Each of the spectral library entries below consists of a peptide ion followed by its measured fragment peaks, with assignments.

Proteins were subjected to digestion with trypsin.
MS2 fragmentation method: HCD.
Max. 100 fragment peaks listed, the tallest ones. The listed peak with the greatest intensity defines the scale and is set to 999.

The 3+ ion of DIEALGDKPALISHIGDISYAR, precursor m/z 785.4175
```text
110.072 -- 778 [imm(H)]
120.081 -- 464
129.103 -- 563
130.087 -- 61
136.076 -- 275 [imm(Y)]
141.103 -- 46 [int. PA-CO]
143.119 -- 67 [int. LG-CO]
147.113 -- 114
157.134 -- 68 [int. AL-CO]
167.095 -- 56
169.098 -- 100 [int. PA]
171.113 -- 115 [int. LG]
173.093 -- 61 [int. EA-CO]
175.120 -- 317 [y1+]
178.063 -- 53
183.114 -- 59
183.150 -- 115
185.130 -- 63 [int. AL]
195.089 -- 196
197.104 -- 65 [int. SH-CO]
197.129 -- 101
201.089 -- 109 [int. EA]
201.124 -- 999 [a2+]
205.099 -- 59
207.114 -- 58 [int. YA-CO]
211.145 -- 74
215.140 -- 127 [int. IE-CO]
216.098 -- 58
223.157 -- 47
225.099 -- 89 [int. SH]
225.125 -- 92 [int. IE-H2O]
226.121 -- 58
229.119 -- 509 [b2+]
235.109 -- 53 [int. YA]
243.136 -- 65 [int. IE]
244.131 -- 52 [int. DK]
251.122 -- 95
279.118 -- 122
282.183 -- 107 [int. PAL]
283.144 -- 87
286.142 -- 51 [int. LGD]
294.183 -- 47
300.155 -- 55
342.170 -- 51
347.176 -- 52
353.221 -- 90
358.161 -- 528 [b3+]
367.230 -- 94
378.186 -- 58
414.237 -- 49 [int. LGDK]
429.200 -- 382 [b4+]
474.306 -- 152
489.244 -- 68
492.263 -- 57
496.249 -- 69 [y4+]
516.272 -- 106 [y9++]
542.286 -- 66 [b5+]
557.381 -- 59
559.786 -- 82 [y10++]
582.329 -- 95
609.338 -- 340 [y5+]
666.370 -- 50 [y19+++]
695.414 -- 126
703.381 -- 56
709.386 -- 70 [y20+++]
724.365 -- 99 [y6+]
756.917 -- 313 [y14++]
768.446 -- 55
781.387 -- 807 [y7+]
787.447 -- 213
787.890 -- 47
820.963 -- 145 [y15++]
856.412 -- 53
878.473 -- 49 [y16++]
888.468 -- 57
894.472 -- 459 [y8+]
906.987 -- 259 [y17++]
963.533 -- 103 [y18++]
981.443 -- 58
999.055 -- 99 [y19++]
999.553 -- 132 [y19++ 13C]
1017.467 -- 50
1031.530 -- 189 [y9+]
1063.582 -- 91
1081.443 -- 72
1082.487 -- 159
1083.498 -- 260
1101.556 -- 49
1102.570 -- 55
1118.564 -- 401 [y10+]
1123.607 -- 64 [b11+]
1124.552 -- 52
1194.532 -- 56
1231.654 -- 155 [y11+]
1255.645 -- 65
1305.715 -- 69 [b13-H2O+]
1323.721 -- 65 [b13+]
1344.723 -- 48 [y12+]
1415.772 -- 48 [y13+]
1512.824 -- 248 [y14+]
```
Assignment confidence: 0.99

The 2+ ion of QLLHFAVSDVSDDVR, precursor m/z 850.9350
```text
110.072 -- 549 [imm(H)]
112.087 -- 66 [imm(R-NH3)]
115.087 -- 56
120.081 -- 181 [imm(F)]
129.103 -- 378
130.066 -- 68
130.087 -- 130
136.076 -- 276
143.119 -- 63
147.113 -- 203
158.093 -- 107 [y1-NH3+]
159.092 -- 100
171.113 -- 55
173.129 -- 51
175.120 -- 999 [y1+]
183.150 -- 217
185.165 -- 67
195.091 -- 87
197.129 -- 158
199.108 -- 56
199.181 -- 147
201.123 -- 73
204.135 -- 107
211.145 -- 146
213.161 -- 52
214.155 -- 56 [a2+]
215.140 -- 221
224.140 -- 58 [b2-H2O+]
226.120 -- 60
227.103 -- 53
227.176 -- 244
232.141 -- 87
242.151 -- 124 [b2+]
243.135 -- 67
251.151 -- 58
268.166 -- 156
271.178 -- 103
274.188 -- 325 [y2+]
280.168 -- 62
288.205 -- 59
298.178 -- 138
304.162 -- 154
326.245 -- 94
334.141 -- 81
352.153 -- 55
353.220 -- 89
381.214 -- 215
389.214 -- 53 [y3+]
399.228 -- 107
434.243 -- 87
447.284 -- 62
465.237 -- 53
475.272 -- 98 [b4-NH3+]
526.261 -- 55
534.295 -- 161
544.279 -- 124
562.289 -- 158
598.329 -- 77
622.330 -- 103 [b5-NH3+]
639.359 -- 81 [b5+]
647.374 -- 53
673.821 -- 83 [y12++]
675.378 -- 88
690.345 -- 105 [y6+]
693.388 -- 95
757.443 -- 68
762.341 -- 116
789.452 -- 74
790.468 -- 61
805.473 -- 133
806.473 -- 164
814.461 -- 58
819.463 -- 60
820.456 -- 52
821.431 -- 62
822.422 -- 118
826.337 -- 122
831.479 -- 262
832.471 -- 634
841.941 -- 97 [precursor-H2O++]
842.433 -- 161 [precursor-NH3++]
852.959 -- 203
853.458 -- 277
892.401 -- 156 [y8+]
899.404 -- 60
971.575 -- 107
991.468 -- 129 [y9+]
1044.538 -- 58
1058.600 -- 268
1062.510 -- 281 [y10+]
1069.512 -- 56
1070.520 -- 59
1195.660 -- 184
1196.681 -- 87
1198.560 -- 60
1209.583 -- 273 [y11+]
1317.634 -- 106
1323.733 -- 60
1346.631 -- 99 [y12+]
1410.689 -- 67
```
Assignment confidence: 0.99